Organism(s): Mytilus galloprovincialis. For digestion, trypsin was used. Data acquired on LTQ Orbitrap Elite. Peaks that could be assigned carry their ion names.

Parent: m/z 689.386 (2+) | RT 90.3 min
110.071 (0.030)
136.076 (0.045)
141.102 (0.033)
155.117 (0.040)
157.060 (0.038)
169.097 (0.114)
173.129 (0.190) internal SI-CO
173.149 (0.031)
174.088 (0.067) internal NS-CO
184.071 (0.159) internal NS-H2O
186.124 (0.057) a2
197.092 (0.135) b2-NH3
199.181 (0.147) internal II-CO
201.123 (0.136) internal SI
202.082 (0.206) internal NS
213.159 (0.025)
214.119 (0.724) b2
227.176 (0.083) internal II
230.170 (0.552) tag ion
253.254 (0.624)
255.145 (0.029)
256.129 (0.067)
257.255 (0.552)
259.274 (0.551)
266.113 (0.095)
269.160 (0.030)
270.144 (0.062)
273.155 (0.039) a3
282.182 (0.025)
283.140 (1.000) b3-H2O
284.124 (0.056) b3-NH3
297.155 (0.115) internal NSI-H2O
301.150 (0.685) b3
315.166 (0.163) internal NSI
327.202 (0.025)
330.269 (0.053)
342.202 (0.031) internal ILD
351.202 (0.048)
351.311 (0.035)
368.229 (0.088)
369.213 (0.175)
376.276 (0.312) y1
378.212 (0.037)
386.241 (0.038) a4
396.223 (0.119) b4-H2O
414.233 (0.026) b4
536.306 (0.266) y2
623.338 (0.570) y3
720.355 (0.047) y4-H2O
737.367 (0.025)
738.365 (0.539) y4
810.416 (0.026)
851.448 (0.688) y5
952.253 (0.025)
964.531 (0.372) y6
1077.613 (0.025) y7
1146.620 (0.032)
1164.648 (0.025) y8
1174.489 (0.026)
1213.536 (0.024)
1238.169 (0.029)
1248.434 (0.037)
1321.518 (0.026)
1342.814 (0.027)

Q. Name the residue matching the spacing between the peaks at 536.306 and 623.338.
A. For a gap of 87.032, the match is serine (S), with residue mass 87.032.

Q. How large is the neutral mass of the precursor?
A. Using (m/z − 1.00728) × 2, the mass is 1376.757 Da.

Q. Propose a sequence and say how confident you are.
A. VNSIILDSC[+57.0215]K[+229.1629], 99%

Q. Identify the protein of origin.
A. Adenylyl cyclase-associated protein (MGAL_10B040903, A0A8B6D2D4), residues 281 to 290.